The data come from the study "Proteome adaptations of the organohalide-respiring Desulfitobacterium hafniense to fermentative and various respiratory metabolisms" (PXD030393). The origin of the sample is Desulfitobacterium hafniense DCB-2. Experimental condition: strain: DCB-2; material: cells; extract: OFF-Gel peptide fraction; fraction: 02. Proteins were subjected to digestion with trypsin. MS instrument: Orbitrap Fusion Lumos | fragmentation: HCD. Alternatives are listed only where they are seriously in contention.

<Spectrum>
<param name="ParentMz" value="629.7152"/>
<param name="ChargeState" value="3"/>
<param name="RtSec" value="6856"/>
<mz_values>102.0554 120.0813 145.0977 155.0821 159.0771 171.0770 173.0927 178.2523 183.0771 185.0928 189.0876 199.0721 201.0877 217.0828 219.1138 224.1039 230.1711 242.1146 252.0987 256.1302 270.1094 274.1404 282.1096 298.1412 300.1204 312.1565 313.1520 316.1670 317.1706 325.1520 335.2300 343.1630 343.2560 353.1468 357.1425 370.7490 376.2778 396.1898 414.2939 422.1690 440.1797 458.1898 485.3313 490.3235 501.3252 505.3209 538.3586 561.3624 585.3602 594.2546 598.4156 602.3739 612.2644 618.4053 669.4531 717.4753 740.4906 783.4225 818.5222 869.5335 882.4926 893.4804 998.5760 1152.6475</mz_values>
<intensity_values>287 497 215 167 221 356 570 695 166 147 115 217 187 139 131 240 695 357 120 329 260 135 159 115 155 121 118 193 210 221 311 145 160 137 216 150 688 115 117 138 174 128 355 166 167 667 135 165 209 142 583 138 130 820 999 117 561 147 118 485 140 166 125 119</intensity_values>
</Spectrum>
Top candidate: [TMT6plex]-LAALAAEEATVLEK[TMT6plex] (confidence 99%)
Chemical formula: C79[13C]8H149N17[15N]2O26
Mass error: +5.7 ppm
Matched intensity: 41%
Bonds covered: 13 of 13
Protein match: UDP-N-acetylglucosamine 1-carboxyvinyltransferase (murA, B8FT54)
Position in protein: 379-392
Peptide ends: one end was not made by the enzyme
Stretches of unproven order: none
Peak labels: {"imm(E)": 102.0554, "tag ion": 230.1711, "b1+": 343.2560, "y1+": 376.2778, "b2+": 414.2939, "b3+": 485.3313, "y2+": 505.3209, "b4+": 598.4156, "y3+": 618.4053, "b5+": 669.4531, "y4+": 717.4753, "b6+": 740.4906, "y5+": 818.5222, "b7+": 869.5335, "b8+": 998.5760, "b10-H2O+": 1152.6475}